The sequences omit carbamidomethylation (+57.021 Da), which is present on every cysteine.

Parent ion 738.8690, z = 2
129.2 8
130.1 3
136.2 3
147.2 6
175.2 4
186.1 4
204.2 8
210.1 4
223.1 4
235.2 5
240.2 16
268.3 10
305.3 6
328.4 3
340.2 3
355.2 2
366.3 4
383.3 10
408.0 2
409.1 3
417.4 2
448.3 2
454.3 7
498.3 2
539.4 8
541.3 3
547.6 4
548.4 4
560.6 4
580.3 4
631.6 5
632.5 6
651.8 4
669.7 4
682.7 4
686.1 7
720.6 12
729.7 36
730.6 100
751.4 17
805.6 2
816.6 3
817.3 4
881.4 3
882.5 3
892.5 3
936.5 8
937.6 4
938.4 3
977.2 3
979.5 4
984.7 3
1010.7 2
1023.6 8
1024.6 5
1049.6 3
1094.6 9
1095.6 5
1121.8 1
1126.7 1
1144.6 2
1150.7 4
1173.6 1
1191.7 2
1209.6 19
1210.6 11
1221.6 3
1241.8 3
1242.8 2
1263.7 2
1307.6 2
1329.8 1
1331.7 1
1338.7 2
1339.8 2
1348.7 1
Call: (+26)-QLDASGKPDSFTGK - 0.90
Theoretical neutral mass: 1475.7256 Da | Precursor mass error: -1.5 ppm | Intensity explained: 47% | Backbone bonds with an ion: 9 of 13 | Protein match: Oxygen-evolving enhancer protein 1-1, chloroplastic (PSBO1, P23321) | Protein positions: 217-230 | Protein's organism: Arabidopsis thaliana | Residues whose order the peaks leave open: Q1-L2, G6-K7, P8-D9, S10-F11
Annotation:
m/z 729.7: parent-H2O++
m/z 1209.6: y12
m/z 751.4: y7
m/z 240.2: a2
m/z 1210.6: y12 13C
m/z 268.3: b2
m/z 383.3: b3
m/z 1094.6: y11
m/z 129.2: y1-H2O
m/z 539.4: y5
m/z 936.5: y9
m/z 204.2: y2
m/z 1023.6: y10
m/z 454.3: b4
m/z 147.2: y1
m/z 305.3: y3
m/z 1095.6: y11 13C
m/z 1024.6: y10 13C
m/z 186.1: y2-H2O
m/z 366.3: b3-NH3
m/z 937.6: y9 13C
m/z 580.3: b6-H2O
m/z 541.3: b5
m/z 355.2: a3
m/z 805.6: b8-H2O
m/z 1144.6: a11
m/z 1191.7: y12-H2O

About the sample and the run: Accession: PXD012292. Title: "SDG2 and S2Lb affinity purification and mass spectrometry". Sample from Arabidopsis thaliana. Sample conditions: material: seedlings; time: 10 days old. Protease for the digest: trypsin. Instrument for these spectra: Orbitrap Fusion. Fragments were measured at unit resolution, so match them within 0.5 m/z.